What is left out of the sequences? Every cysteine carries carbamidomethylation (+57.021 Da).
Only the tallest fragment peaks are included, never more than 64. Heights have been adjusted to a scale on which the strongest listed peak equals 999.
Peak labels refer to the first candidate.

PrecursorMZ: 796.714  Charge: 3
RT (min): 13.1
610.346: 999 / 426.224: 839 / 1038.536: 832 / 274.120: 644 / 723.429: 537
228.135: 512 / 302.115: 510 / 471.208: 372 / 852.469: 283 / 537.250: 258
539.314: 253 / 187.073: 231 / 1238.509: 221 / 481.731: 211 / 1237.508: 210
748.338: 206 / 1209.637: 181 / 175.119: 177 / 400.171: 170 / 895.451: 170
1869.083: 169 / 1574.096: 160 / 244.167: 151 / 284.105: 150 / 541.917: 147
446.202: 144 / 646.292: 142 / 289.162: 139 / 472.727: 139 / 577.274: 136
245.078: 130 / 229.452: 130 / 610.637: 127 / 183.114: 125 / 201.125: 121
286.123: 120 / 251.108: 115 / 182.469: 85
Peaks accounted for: 175.119 y1, 187.073 internal EG, 228.135 internal GIG, 274.120 a2, 284.105 b2-H2O, 289.162 y2, 302.115 b2, 426.224 y3, 539.314 y4, 610.346 y5, 723.429 y6, 852.469 y7, 1038.536 y9, 1237.508 b10, 1238.509 b10 iso1
Candidate peptides: {"DWESFKEEEGIGEELAIHNR": "99%"}
Modifications: none
Theoretical neutral mass: 2387.1030 Da
Backbone bonds with an ion: 10 of 19
Neutral mass: 2387.120 Da

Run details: Species sampled: Homo sapiens. Sample details: method: Asp-N digestion; ptm analysed: acetylation. Fragmented using HCD.